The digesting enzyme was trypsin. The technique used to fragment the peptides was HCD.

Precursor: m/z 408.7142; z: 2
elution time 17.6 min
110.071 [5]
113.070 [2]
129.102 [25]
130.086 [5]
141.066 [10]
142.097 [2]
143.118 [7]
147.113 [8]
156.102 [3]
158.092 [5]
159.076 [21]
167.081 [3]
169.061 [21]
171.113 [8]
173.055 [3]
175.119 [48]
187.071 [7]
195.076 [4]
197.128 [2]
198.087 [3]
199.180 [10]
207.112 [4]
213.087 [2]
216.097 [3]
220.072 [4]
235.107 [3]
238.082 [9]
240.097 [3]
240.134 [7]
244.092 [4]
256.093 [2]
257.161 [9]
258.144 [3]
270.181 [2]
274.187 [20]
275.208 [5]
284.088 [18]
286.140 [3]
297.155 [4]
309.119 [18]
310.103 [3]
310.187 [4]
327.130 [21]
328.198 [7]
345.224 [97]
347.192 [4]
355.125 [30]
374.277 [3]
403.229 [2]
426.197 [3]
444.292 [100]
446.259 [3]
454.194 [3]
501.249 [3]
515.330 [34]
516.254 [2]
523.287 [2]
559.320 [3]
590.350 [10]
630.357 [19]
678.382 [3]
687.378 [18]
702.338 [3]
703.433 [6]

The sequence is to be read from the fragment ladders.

The precursor, m/z 408.7142 with charge state 2+, has neutral mass 815.414 Da.

y fragments, read from the C-terminus, starting with one water and one proton (19.018):
y1 175.119: +156.101 = R
y2 274.187: +99.068 = V
y3 345.224: +71.037 = A
y4 444.292: +99.068 = V
y5 515.330: +71.038 = A
y6 630.357: +115.027 = possibly D
y7 687.378: +57.021 = G
Last y ion to MH+: 129.04 = E

Reading, N- to C-terminus: EG<115.027>AVAVR (unresolved stretches are given as masses).

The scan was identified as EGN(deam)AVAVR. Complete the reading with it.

N(deam) accounts for the 115.027 gap (calc. 115.027).
Total: 815.414 Da calculated, 815.414 Da from the precursor.

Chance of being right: 0.99
Annotation:
mz,ion
175.119,y1
274.187,y2
345.224,y3
444.292,y4
515.330,y5
630.357,y6
687.378,y7
187.071,b2
158.092,y1-NH3
257.161,y2-NH3
328.198,y3-NH3
169.061,b2-H2O
284.088,b3-H2O
355.125,b4-H2O
454.194,b5-H2O
159.076,a2
143.118,internal AV-CO
171.113,internal AV
173.055,internal GN(deam)
244.092,internal GN(deam)A
270.181,internal VAV
286.140,internal N(deam)AV